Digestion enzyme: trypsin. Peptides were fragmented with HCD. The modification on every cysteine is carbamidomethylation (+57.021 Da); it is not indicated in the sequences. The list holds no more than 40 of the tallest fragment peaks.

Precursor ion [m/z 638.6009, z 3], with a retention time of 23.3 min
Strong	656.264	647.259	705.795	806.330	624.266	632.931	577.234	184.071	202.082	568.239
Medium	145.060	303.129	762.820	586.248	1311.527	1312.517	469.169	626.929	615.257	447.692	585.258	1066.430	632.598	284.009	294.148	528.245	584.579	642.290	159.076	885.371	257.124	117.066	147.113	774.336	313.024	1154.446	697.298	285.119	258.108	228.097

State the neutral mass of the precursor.
With 1.00728 as the proton mass, (m/z − 1.00728) × 3 = 1912.781 Da.

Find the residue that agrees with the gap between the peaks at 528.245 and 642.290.
A difference of 114.045 is observed; it matches asparagine (N), residue mass 114.043.

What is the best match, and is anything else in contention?
1. GSGTSNVGTSGDHDNSFM[+15.9949]K, probability 99%

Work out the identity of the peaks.
117.066 (a2), 145.060 (b2), 147.113 (y1), 159.076 (internal GT), 184.071 (b3-H2O), 202.082 (b3), 285.119 (b4-H2O), 294.148 (y2), 303.129 (b4), 447.692 (y7(2+)), 528.245 (y4), 577.234 (y10(2+)), 585.258 (b7-H2O), 586.248 (b7-NH3), 624.266 (y12-CH4SO(2+)), 632.598 (prec-H2O(3+)), 632.931 (prec-NH3(3+)), 642.290 (y5), 647.259 (y12-H2O(2+)), 656.264 (y12(2+)), 705.795 (y13(2+)), 762.820 (y14(2+)), 774.336 (y15-CH4SO(2+)), 806.330 (y15(2+)), 885.371 (y17(2+)), 1066.430 (y9), 1311.527 (y12)